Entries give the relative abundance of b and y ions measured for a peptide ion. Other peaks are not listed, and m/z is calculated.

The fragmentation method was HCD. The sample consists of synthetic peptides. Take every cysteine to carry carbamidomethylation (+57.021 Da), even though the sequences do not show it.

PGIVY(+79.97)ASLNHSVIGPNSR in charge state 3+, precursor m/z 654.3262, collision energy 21
- 155.081, 16 = b2
- 268.166, 31 = b3
- 367.234, 7 = b4
- 473.247, 8 = y4
- 483.759, 8 = y9^2
- 530.268, 47 = y5
- 540.781, 8 = y10^2
- 566.763, 52 = b10^2
- 610.279, 81 = b11^2
- 640.839, 7 = y12^2
- 643.352, 67 = y6
- 659.813, 87 = b12^2
- 676.357, 19 = y13^2
- 716.355, 60 = b13^2
- 742.421, 29 = y7
- 744.866, 19 = b14^2
- 797.872, 40 = y14^2
- 829.453, 34 = y8
- 847.406, 100 = y15^2
- 903.949, 7 = y16^2
- 932.459, 32 = y17^2
- 995.460, 8 = b9

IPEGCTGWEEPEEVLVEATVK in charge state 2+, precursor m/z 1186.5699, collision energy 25
- 418.266, 23 = y4
- 547.309, 32 = y5
- 557.239, 16 = b5
- 658.286, 15 = b6
- 715.308, 19 = b7
- 1030.430, 13 = b9
- 1130.028, 100 = y20^2
- 1159.472, 47 = b10
- 1213.667, 84 = y11
- 1342.710, 33 = y12
- 1471.753, 27 = y13
- 1613.679, 15 = b14
- 1714.853, 22 = y15

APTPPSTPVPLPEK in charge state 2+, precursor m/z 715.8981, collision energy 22
- 147.113, 2 = y1
- 169.097, 5 = b2
- 270.145, 11 = b3
- 367.198, 2 = b4
- 373.208, 12 = y3
- 532.803, 2 = y10^2
- 551.282, 1 = b6
- 581.329, 100 = y11^2
- 583.345, 8 = y5
- 631.853, 25 = y12^2
- 652.330, 3 = b7
- 680.380, 7 = y13^2
- 779.466, 6 = y7
- 848.451, 6 = b9
- 967.546, 2 = y9
- 1058.588, 8 = b11
- 1064.599, 8 = y10
- 1161.651, 12 = y11
- 1262.699, 5 = y12
- 1284.683, 2 = b13